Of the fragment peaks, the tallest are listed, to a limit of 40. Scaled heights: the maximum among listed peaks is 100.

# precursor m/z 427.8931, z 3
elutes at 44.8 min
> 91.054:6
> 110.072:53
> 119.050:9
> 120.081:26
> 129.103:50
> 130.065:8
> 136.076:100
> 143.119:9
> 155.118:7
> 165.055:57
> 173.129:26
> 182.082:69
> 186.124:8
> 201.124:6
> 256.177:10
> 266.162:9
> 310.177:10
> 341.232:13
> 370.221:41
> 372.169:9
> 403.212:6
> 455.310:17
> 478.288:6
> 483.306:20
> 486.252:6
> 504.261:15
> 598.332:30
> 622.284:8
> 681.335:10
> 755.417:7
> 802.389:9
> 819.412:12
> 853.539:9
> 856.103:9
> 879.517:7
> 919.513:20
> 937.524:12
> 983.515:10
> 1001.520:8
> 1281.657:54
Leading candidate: RVNLDM[+15.9949]GKAVY
Confidence in the match: near certain
Modified residues: oxidation on M6; Calculated mass: 1280.6547 Da; Error: +2.2 ppm; Cleavages seen: 7 of 10
Identified fragments: 136.076 = immonium Y | 182.082 = y1 | 1281.657 = parent | 370.221 = b3 | 598.332 = b5 | 483.306 = b4 | 455.310 = a4 | 937.524 = b9-CH4SO | 256.177 = b2 | 983.515 = b9-H2O | 802.389 = b7 | 1001.520 = b9

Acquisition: Source species: Homo sapiens. Recorded for this sample: extract: MHC class I immunoprecipitated peptides. Protease treatment was omitted before the peptides were measured. Note that the instrument was orbitrap.